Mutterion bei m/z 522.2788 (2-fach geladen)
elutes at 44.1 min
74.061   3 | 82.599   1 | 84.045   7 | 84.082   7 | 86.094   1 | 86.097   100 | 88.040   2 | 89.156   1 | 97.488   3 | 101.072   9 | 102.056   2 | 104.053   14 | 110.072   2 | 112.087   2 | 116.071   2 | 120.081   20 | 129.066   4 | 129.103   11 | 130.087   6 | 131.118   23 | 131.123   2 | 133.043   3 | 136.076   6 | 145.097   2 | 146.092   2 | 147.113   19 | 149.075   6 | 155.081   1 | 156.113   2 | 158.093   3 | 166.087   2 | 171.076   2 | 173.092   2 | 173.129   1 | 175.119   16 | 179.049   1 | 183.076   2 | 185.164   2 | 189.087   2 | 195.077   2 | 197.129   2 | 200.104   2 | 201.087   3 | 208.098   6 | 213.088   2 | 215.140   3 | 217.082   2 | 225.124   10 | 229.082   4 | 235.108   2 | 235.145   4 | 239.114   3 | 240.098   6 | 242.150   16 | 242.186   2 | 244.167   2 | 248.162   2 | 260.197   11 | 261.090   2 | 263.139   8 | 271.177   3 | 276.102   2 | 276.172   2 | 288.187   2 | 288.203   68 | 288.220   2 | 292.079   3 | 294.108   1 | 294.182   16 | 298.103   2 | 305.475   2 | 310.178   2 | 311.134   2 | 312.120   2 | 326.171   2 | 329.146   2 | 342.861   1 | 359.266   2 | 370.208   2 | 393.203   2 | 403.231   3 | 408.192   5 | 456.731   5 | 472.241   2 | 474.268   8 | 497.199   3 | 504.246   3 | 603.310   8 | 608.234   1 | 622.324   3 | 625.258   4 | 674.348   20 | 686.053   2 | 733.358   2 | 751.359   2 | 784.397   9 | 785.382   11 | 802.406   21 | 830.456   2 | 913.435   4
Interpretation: IQQAEADLR
Probability: 99%
Share of listed intensity explained: 55%
Observed mass: 1042.543 Da
Residues the ladder does not order: I1-Q2
Interpreted peaks:
imm(E-H2O) 84.045
imm(L/I) 86.097
imm(D) 88.040
imm(Q) 101.072
imm(E) 102.056
imm(R-NH3) 112.087
y1-NH3 158.093
AE-CO internal 173.092
y1 175.119
AE-H2O internal 183.076
QA internal 200.104
AE internal 201.087
b2-NH3 225.124
b2 242.150
y2-NH3 271.177
y2 288.203
QAE-H2O internal 311.134
QAE internal 329.146
b3 370.208
y3 403.231
y8-H2O^2+ 456.731
y4 474.268
y5 603.310
y6 674.348
y7-H2O 784.397
y7-NH3 785.382
y7 802.406
y8-NH3 913.435

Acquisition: Conditions of this sample: organism: Montipora capitata; material: coral tissue and skeletal matrix. The proteins had been digested by trypsin. The measurements used Q Exactive as the mass spectrometer and HCD for fragmentation.